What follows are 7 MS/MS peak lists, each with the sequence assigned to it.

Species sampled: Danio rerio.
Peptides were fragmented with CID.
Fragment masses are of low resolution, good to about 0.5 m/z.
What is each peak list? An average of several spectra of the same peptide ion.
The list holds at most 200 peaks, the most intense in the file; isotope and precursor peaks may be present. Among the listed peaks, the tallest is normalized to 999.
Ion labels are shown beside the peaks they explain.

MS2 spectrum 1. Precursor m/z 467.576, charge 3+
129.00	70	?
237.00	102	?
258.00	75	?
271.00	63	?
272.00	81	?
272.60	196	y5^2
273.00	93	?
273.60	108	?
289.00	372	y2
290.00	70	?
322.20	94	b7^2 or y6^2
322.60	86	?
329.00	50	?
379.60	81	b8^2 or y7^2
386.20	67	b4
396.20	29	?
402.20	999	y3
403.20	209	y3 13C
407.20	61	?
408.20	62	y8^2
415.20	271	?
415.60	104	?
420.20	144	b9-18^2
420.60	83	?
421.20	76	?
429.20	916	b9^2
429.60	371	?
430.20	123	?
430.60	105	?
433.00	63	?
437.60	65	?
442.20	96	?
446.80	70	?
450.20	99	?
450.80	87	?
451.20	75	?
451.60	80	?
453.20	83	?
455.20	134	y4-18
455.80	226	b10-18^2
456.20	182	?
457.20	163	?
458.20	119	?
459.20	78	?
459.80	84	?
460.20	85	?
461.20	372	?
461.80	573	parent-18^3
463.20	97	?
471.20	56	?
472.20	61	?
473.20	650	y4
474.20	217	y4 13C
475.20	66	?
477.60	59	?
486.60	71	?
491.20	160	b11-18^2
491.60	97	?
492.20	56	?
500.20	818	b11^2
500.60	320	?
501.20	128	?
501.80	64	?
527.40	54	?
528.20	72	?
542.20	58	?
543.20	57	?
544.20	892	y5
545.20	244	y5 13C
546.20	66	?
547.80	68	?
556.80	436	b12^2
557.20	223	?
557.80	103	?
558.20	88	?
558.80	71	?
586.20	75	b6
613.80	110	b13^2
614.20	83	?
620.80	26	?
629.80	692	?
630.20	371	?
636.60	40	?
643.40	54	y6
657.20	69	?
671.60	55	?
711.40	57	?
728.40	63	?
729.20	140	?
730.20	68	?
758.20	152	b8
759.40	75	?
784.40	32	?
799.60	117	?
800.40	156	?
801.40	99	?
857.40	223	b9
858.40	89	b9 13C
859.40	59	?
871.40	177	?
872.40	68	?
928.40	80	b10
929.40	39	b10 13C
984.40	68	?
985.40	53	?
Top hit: KAADAEGDVAALNR, almost certain

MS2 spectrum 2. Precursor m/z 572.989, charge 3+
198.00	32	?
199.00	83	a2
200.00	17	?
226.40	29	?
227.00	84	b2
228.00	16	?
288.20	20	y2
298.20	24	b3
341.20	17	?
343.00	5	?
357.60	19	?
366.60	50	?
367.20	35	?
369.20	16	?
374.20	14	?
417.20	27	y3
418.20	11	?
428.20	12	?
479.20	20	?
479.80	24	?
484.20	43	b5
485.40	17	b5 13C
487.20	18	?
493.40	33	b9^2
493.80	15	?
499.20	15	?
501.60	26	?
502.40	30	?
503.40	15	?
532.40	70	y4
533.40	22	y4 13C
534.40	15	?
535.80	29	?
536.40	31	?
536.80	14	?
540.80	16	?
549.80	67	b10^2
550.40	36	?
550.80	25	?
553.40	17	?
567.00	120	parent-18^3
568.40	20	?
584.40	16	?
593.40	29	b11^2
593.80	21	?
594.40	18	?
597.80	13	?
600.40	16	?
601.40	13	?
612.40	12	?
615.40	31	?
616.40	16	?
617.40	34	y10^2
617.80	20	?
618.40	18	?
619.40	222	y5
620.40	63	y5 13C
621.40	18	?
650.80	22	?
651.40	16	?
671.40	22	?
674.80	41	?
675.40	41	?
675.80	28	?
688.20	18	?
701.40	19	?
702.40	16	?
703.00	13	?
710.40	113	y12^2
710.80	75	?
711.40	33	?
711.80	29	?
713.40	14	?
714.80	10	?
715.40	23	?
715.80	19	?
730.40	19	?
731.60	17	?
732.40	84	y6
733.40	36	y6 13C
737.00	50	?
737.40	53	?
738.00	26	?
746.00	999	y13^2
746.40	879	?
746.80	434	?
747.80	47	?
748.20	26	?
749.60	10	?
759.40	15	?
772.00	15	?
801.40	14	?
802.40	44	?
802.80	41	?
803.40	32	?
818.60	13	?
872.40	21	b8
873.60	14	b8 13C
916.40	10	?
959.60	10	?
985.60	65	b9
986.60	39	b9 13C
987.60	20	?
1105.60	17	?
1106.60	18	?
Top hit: ILAADKPYILSDELR, almost certain

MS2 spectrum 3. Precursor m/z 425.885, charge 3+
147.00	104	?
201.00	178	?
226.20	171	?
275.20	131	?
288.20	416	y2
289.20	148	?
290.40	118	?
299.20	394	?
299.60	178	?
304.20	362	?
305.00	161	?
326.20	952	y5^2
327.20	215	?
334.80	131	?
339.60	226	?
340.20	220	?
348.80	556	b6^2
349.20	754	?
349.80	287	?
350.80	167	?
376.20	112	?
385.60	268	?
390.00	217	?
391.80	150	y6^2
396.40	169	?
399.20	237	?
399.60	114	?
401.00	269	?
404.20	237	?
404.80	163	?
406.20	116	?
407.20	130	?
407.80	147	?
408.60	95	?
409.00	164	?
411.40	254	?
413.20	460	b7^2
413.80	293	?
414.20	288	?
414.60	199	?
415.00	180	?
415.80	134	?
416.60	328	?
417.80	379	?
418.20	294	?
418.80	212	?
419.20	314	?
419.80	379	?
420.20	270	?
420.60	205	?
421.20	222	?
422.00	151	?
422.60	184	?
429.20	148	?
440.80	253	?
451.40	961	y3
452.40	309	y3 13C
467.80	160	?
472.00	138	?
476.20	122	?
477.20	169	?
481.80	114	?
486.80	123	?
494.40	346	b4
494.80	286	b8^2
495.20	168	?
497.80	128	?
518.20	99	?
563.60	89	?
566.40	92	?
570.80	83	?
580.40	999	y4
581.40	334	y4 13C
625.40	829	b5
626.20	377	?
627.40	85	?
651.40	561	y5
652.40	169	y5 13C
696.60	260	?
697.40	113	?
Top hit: KTYTMAEYLR, almost certain

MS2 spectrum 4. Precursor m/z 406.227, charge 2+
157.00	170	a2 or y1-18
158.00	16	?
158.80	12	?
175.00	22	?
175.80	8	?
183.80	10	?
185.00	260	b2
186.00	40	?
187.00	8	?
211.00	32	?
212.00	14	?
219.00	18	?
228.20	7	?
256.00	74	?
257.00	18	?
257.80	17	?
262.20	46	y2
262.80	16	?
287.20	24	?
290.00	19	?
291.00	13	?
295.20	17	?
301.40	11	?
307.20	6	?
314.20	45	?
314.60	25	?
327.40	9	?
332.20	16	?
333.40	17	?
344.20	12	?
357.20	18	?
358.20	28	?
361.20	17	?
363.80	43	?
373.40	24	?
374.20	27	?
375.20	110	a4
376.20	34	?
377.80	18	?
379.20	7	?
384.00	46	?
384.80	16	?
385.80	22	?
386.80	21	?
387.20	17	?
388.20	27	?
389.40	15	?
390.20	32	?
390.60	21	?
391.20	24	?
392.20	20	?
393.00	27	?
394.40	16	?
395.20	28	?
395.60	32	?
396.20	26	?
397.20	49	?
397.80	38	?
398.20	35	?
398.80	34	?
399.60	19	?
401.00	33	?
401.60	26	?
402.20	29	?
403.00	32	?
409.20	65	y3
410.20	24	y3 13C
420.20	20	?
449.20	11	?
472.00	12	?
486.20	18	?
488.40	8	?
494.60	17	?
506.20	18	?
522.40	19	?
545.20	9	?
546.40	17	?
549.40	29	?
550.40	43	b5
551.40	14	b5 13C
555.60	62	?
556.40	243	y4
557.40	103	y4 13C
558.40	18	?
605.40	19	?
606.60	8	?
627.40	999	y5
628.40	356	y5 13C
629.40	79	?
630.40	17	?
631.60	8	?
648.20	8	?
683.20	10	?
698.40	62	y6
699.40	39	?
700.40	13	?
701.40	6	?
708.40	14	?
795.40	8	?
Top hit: LAAFFSR, almost certain

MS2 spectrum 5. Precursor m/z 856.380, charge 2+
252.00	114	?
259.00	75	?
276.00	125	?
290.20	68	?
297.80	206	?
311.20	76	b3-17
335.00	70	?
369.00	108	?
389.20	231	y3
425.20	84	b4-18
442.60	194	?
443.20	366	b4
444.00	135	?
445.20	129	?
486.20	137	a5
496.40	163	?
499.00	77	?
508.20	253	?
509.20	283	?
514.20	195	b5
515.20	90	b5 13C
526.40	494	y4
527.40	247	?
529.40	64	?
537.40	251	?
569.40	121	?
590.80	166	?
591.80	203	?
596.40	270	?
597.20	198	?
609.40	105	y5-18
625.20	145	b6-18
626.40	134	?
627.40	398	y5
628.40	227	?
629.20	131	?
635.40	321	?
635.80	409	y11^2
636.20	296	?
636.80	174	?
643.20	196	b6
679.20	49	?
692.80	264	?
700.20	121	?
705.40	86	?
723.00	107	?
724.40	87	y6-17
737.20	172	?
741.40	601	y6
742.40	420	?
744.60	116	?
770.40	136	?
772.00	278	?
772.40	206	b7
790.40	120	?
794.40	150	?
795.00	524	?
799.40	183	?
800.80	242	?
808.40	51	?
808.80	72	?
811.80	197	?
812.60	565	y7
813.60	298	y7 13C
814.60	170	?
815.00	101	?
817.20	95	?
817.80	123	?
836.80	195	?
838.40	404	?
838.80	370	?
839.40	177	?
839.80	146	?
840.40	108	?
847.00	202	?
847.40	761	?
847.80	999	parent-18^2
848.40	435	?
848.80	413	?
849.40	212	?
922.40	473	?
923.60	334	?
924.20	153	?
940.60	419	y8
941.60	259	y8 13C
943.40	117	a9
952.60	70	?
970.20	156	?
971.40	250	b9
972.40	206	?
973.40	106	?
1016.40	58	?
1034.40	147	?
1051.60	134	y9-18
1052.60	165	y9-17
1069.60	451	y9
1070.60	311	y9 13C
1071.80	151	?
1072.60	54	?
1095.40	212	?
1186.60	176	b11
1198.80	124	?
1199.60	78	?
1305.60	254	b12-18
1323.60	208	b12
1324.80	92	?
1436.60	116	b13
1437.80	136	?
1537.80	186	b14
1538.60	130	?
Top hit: Q(pyro)SEDAEEQANTHLTR, almost certain

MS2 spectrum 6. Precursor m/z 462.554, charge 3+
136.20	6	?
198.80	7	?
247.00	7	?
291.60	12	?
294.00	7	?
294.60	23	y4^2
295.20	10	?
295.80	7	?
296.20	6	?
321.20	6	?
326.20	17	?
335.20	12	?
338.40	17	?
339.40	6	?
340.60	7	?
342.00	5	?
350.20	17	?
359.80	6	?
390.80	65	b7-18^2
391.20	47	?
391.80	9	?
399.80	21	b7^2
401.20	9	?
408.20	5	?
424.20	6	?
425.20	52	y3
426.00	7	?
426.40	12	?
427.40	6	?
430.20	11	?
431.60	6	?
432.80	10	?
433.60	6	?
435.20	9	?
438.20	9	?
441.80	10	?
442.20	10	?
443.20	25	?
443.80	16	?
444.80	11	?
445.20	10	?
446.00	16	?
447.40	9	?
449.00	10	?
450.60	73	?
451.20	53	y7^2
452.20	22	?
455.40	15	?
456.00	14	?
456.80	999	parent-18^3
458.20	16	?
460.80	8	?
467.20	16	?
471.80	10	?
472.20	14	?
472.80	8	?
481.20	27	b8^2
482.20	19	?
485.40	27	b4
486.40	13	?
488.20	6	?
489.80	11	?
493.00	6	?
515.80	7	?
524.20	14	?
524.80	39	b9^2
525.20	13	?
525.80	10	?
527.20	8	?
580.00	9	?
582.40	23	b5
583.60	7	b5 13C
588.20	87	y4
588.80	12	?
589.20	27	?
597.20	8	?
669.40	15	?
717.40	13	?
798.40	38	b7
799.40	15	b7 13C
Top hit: HIYAPSEYSYR, almost certain

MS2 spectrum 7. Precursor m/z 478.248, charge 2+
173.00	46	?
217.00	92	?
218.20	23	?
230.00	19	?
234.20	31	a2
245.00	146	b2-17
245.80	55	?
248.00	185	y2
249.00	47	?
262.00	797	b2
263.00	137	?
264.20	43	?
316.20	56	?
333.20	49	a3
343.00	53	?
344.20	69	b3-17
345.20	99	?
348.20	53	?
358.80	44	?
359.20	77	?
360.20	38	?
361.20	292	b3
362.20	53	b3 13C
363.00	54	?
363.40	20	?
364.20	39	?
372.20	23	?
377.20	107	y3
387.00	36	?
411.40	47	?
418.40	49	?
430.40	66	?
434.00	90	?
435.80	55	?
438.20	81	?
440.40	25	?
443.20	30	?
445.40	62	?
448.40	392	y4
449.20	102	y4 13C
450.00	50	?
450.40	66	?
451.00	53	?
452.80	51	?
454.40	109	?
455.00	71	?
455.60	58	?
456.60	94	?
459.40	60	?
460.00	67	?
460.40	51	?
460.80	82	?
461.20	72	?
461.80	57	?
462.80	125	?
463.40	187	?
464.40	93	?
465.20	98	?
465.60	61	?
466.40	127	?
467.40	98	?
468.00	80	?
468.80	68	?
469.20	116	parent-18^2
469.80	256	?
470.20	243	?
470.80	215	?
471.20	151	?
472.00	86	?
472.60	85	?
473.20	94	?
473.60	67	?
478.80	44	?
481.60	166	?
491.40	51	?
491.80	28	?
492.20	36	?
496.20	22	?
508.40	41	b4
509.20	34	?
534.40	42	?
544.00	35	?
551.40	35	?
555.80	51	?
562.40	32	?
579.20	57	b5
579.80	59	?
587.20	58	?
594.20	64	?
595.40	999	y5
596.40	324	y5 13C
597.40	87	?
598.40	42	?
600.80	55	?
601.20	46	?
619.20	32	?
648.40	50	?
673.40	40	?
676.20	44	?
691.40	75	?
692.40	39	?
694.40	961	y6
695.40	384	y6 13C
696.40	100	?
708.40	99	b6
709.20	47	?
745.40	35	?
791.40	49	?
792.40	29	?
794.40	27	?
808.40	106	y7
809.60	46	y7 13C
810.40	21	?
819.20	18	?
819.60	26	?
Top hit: FNVFAETK, almost certain